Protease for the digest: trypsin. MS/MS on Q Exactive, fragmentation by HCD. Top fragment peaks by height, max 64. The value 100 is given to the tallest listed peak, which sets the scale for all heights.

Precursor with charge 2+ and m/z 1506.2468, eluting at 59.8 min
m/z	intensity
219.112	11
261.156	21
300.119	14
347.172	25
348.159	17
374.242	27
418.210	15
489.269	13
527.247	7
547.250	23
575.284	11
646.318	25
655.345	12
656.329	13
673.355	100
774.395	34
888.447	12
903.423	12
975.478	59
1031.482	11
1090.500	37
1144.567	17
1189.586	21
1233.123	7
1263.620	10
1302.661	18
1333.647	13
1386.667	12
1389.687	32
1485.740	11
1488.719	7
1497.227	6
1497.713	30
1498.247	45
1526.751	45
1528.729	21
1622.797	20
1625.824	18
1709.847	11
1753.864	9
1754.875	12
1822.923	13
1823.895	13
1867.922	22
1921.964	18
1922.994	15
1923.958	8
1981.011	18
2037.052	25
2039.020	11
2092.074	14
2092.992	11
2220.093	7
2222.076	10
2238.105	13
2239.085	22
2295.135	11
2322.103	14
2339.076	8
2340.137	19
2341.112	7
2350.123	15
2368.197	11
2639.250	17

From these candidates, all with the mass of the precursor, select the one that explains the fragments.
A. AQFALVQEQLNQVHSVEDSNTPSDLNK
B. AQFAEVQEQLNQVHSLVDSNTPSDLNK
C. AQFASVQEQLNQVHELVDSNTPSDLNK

B.

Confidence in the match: 99%
Annotation:
y2+ +NK 261.156
y3+ +L 374.242
y4+ +D 489.269
y6+ +PS 673.355
y7+ +T 774.395
y8+ +N 888.447
y9+ +S 975.478
y10+ +D 1090.500
y11+ +V 1189.586
y12+ +L 1302.661
y13+ +S 1389.687
y14+ +H 1526.751
y15+ +V 1625.824
y16+ +Q 1753.864
y17+ +N 1867.922
y18+ +L 1981.011
y22++ 1233.123
b3+ +AQF 347.172
b4+ +A 418.210
b5+ +E 547.250
b6+ +V 646.318
b8+ +QE 903.423
b9+ +Q 1031.482
b10+ +L 1144.567
b12+ +NQ 1386.667
b13+ +V 1485.740
b14+ +H 1622.797
b15+ +S 1709.847
b16+ +L 1822.923
b17+ +V 1921.964
b20+ +DSN 2238.105
y6-H2O+ 655.345
y6-NH3+ 656.329
b20-H2O+ 2220.093
b21-NH3+ 2322.103
parent-H2O++ 1497.227
parent-NH3++ 1497.713
FA internal 219.112
PSD internal 300.119
FAE internal 348.159
PSDLN internal 527.247
y16+ M+1 1754.875